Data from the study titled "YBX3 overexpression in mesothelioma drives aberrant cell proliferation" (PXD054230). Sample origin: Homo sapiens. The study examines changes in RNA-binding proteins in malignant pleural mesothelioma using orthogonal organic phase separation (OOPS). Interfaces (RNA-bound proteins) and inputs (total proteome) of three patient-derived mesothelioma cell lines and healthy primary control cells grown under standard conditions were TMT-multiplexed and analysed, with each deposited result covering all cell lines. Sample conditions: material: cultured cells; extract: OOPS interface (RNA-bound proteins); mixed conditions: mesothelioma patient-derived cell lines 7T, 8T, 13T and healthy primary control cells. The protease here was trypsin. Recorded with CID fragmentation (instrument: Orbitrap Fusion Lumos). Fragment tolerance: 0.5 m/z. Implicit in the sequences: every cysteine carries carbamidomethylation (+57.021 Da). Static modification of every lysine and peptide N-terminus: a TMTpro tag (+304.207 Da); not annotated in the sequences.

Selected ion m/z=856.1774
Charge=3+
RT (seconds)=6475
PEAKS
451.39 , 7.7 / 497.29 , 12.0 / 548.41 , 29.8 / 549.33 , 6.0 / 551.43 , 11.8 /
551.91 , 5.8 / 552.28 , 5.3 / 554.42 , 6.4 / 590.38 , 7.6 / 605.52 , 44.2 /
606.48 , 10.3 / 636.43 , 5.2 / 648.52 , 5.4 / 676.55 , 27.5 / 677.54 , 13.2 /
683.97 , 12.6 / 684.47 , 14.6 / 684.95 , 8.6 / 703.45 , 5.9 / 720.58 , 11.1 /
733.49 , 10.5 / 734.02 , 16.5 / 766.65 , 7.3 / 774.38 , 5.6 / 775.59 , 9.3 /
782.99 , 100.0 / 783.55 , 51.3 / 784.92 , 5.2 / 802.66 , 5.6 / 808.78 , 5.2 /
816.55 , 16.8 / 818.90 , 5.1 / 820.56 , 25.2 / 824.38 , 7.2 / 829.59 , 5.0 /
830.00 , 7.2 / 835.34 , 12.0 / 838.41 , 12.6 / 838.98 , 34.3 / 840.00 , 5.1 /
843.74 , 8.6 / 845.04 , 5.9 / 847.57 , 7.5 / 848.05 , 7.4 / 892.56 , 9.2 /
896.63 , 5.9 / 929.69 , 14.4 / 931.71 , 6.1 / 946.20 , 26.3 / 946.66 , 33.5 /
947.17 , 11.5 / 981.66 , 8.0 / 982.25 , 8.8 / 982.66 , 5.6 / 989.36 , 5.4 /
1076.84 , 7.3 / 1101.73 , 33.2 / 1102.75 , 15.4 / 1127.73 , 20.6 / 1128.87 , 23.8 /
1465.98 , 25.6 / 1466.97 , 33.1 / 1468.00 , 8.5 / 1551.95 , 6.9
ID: WLVIDPVPAAVPTQVAGPK
Confidence: high
PTMs: only the fixed ones
Elemental formula: C109[13C]14H198N24[15N]4O30
Monoisotopic mass: 2565.5180 Da
Precursor error: -3.0 ppm
Share of listed intensity explained: 40%
Bond coverage: 13 of 18
Organism: Homo sapiens
What each peak is:
  451.39 y1
  548.41 y2
  549.33 y2 isotope
  551.43 y8++
  605.52 y3
  606.48 y3 isotope
  636.43 y10++
  648.52 b9++
  676.55 y4
  677.54 y4 isotope
  683.97 b10++
  703.45 b3
  720.58 y12++
  733.49 b11++
  775.59 y5
  816.55 b4
  896.63 b14++
  931.71 b5
  946.20 b15++
  981.66 b16++
  982.25 y17++
  1101.73 y8
  1102.75 y8 isotope
  1127.73 b7
  1465.98 b11